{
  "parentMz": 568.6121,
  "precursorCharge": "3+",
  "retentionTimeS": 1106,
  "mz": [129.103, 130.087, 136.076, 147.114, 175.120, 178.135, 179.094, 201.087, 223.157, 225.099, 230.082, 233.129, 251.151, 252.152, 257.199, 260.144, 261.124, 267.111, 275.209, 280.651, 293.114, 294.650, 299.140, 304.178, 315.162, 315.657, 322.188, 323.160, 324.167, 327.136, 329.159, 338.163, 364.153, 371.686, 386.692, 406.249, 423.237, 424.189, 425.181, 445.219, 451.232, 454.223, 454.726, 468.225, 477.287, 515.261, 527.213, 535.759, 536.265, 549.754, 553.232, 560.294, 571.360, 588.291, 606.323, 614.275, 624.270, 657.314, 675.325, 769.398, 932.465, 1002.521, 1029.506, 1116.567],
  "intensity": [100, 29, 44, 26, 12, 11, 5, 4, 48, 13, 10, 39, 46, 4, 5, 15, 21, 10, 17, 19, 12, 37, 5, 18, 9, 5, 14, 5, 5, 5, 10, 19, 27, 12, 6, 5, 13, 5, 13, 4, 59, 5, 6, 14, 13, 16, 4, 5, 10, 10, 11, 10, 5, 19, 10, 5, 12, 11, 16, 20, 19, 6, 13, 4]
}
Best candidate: HLAEHSPYYEAMKK [secure]
Modifications: none; Formula: C77H114N20O22S; Calculated monoisotopic mass: 1702.8137 Da; Explained intensity: 86%; Bonds covered: 12 of 13; Protein match: Heat shock protein 75 kDa, mitochondrial (TRAP1, Q12931); Residues: 506-519; Protein's organism: Homo sapiens; Neutral mass: 1702.814 Da; Stretches of unproven order: H1-L2
Peak identities:
- 129.10: y1-H2O+
- 451.23: b4+
- 223.16: a2+
- 251.15: b2+
- 136.08: immonium Y
- 233.13: internal PY-CO
- 294.65: b5++
- 130.09: y1-NH3+
- 364.15: internal YEA
- 147.11: y1+
- 261.12: internal PY
- 769.40: y6+
- 338.16: b6++
- 588.29: b5+
- 932.47: y7+
- 304.18: b3-H2O+
- 275.21: y2+
- 675.33: b6+
- 515.26: y8++
- 260.14: internal MK
- 322.19: b3+
- 468.23: b8++
- 423.24: a4+
- 425.18: internal AEHS
- 225.10: internal HS
- 477.29: y4+
- 1029.51: y8+
- 624.27: internal PYYEA
- 293.11: internal YE
- 553.23: internal PYYE
- 657.31: b6-H2O+
- 606.32: y5+
- 329.16: b6-H2O++
- 549.75: b9++
- 560.29: a5+
- 267.11: internal EH
- 386.69: b7++
- 406.25: y3+
- 257.20: y2-H2O+
- 327.14: internal YY
- 614.28: b10++
- 424.19: internal PYY
- 299.14: internal YY-CO
- 527.21: internal YYEA
- 201.09: internal AE

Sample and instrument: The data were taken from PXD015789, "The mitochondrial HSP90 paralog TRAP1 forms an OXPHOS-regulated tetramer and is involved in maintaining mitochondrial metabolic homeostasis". The sample was prepared from Homo sapiens. The peptides result from digestion with trypsin. Tandem mass spectra were obtained on Q Exactive by means of HCD fragmentation.